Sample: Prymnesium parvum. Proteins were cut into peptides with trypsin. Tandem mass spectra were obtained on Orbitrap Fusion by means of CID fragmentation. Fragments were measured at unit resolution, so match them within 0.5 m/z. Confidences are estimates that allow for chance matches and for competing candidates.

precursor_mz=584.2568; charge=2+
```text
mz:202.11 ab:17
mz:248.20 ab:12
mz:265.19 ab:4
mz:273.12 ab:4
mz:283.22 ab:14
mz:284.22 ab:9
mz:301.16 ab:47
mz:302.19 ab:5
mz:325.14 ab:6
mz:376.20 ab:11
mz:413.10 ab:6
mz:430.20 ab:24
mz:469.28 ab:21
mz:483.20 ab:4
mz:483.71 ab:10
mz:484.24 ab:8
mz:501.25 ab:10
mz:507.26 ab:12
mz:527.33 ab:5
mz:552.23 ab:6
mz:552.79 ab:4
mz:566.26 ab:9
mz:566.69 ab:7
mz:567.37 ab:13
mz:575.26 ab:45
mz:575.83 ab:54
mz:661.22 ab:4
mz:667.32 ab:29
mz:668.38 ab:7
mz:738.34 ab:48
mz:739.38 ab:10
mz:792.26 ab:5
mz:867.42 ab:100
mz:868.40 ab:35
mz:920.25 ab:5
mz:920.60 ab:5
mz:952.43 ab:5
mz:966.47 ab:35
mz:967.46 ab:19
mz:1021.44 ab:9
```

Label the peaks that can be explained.
y2 248.20, y3 376.20, y4 507.26, y5 667.32, y6 738.34, y7 867.42, y8 966.47, y8^2 483.71, y9^2 527.33, b2 202.11, b3 301.16, b4 430.20, b5 501.25, b6 661.22, b7 792.26, b8 920.25, b9 1021.44, y5-18^2 325.14, b3-18 283.22, b4-17 413.10, b5-18 483.20, b5-17 484.24, a3 273.12, prec-18^2 575.26, y5+i 668.38, y6+i 739.38, y7+i 868.40, y8+i 967.46

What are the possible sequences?
NSVEAC(cam)MQTK
Confidence: confident

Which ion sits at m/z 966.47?
m/z 966.47 is assigned as y8, that is, the last 8 residues (VEACMQTK), charge 1+.